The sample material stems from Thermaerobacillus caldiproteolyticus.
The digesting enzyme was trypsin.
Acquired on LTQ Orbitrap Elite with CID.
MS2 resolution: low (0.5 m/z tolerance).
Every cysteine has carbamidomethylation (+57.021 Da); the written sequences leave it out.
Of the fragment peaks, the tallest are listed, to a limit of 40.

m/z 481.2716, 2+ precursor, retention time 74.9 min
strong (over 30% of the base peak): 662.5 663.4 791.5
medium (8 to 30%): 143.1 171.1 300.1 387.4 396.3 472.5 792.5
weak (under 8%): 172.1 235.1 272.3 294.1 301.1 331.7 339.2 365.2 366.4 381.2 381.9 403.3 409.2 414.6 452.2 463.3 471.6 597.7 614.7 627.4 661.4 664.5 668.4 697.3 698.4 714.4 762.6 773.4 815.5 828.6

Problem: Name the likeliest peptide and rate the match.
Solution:
1. GLEPSLAFK	high

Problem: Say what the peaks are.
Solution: 143.1 a2; 171.1 b2; 294.1 y2; 300.1 b3; 365.2 y3; 366.4 y3 isotope; 387.4 y7-H2O²⁺; 396.3 y7²⁺; 472.5 p-H2O²⁺; 662.5 y6; 663.4 y6 isotope; 791.5 y7; 792.5 y7 isotope; 815.5 b8

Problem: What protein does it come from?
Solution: DNA polymerase III PolC-type (polC, A0A7W0BXV0), residues 1217 to 1225.

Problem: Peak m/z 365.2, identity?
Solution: Peak at m/z 365.2, assigned y3: the last 3 residues (AFK), charge 1+.

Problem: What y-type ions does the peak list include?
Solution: y2, y3, y6 and y7.